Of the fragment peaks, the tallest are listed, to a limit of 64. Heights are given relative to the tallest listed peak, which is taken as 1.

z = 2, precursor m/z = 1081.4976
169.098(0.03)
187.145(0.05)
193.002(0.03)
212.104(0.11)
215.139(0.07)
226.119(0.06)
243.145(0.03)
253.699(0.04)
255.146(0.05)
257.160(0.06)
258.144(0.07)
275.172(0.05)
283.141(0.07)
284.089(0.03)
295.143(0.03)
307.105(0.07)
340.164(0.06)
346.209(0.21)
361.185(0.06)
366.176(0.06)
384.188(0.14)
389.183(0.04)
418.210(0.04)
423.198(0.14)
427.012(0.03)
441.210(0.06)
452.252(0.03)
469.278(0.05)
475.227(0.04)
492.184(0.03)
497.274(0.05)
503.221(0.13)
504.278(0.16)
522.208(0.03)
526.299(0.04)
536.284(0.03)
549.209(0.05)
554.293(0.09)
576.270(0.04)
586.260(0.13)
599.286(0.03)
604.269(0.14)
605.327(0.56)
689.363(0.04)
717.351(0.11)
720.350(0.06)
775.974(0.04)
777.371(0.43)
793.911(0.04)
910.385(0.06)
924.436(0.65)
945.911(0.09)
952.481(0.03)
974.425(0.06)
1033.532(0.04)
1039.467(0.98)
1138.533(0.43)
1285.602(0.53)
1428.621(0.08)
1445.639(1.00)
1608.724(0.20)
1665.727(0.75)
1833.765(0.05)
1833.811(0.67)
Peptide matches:
1. ITGGPAGYC[Carbamidomethyl]FVDFGDTGTAQK (99%)
Modified residues: carbamidomethylation on C9
Chemical formula: C95H140N24O32S
Precursor mass error: +0.9 ppm
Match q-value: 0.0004
From protein: RRM domain-containing protein (NEMVEDRAFT_v1g247768, A7SW98)
Protein positions: 39-59
Measured neutral mass: 2160.981 Da
Fragment annotation: y2 = 275.172, y3 = 346.209, y5 = 504.278, y6 = 605.327, y7 = 720.350, y8 = 777.371, y9 = 924.436, y10 = 1039.467, y11 = 1138.533, y12 = 1285.602, y13 = 1445.639, y14 = 1608.724, y15 = 1665.727, y17 = 1833.811, y18^2+ = 945.911, y19^2+ = 974.425, b2 = 215.139, b6 = 497.274, b7 = 554.293, b8 = 717.351, y2-18 = 257.160, y2-17 = 258.144, y13-17 = 1428.621, b7-18 = 536.284, a2 = 187.145, a6 = 469.278, a7 = 526.299, a8 = 689.363, int(PA) = 169.098, int(GGP) = 212.104, int(GPA) = 226.119, int(GGPA) = 283.141, int(PAGY) = 389.183, int(PAGYC[Carbamidomethyl]) = 549.209

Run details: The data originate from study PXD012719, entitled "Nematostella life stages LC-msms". This sample is of Nematostella vectensis origin. Cleavage enzyme: trypsin. Mass spectrometer: Q Exactive. These are deconvoluted peaks, so an ion of higher charge, the precursor included, can appear at its 1+ m/z.